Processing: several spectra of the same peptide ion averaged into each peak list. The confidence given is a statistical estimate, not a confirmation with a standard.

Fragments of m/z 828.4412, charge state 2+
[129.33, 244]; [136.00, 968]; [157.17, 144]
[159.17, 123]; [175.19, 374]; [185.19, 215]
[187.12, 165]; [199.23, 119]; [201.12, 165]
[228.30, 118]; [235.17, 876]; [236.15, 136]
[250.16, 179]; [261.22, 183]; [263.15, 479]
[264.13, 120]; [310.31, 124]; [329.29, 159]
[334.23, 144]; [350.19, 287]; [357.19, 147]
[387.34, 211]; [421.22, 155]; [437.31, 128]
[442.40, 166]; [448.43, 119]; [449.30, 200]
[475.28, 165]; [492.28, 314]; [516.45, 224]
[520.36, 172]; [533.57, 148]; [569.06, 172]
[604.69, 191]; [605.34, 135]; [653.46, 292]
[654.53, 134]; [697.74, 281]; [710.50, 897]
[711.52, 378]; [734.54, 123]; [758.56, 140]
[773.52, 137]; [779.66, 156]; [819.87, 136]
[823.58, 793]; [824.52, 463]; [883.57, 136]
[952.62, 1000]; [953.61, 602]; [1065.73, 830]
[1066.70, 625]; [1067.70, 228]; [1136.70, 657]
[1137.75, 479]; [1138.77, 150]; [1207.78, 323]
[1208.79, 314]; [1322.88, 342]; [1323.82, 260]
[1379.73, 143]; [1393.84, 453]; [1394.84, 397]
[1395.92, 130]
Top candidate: VYADAALELGHELVR [firm, 99%]
Formula: C74H118N20O23
Calculated monoisotopic mass: 1654.8679 Da
Matched intensity: 73%
Residues whose order the peaks leave open: V1-Y2, L13-V14
Fragment annotation: 136.00 Imm-Y, 157.17 y1-H2O, 175.19 y1, 235.17 a2, 263.15 b2, 334.23 b3, 387.34 y3, 421.22 a4, 449.30 b4, 516.45 y4, 520.36 b5, 533.57 y9^2, 569.06 y10^2, 604.69 y11^2, 653.46 y5, 654.53 y5+i, 697.74 y13^2, 710.50 y6, 711.52 y6+i, 819.87 p-H2O^2, 823.58 y7, 824.52 y7+i, 952.62 y8, 953.61 y8+i, 1065.73 y9, 1066.70 y9+i, 1136.70 y10, 1137.75 y10+i, 1207.78 y11, 1322.88 y12, 1323.82 y12+i, 1393.84 y13, 1394.84 y13+i

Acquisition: The specimen is from Zea mays. The peptide ions were fragmented by HCD. Fragment masses are of low resolution, good to about 0.5 m/z.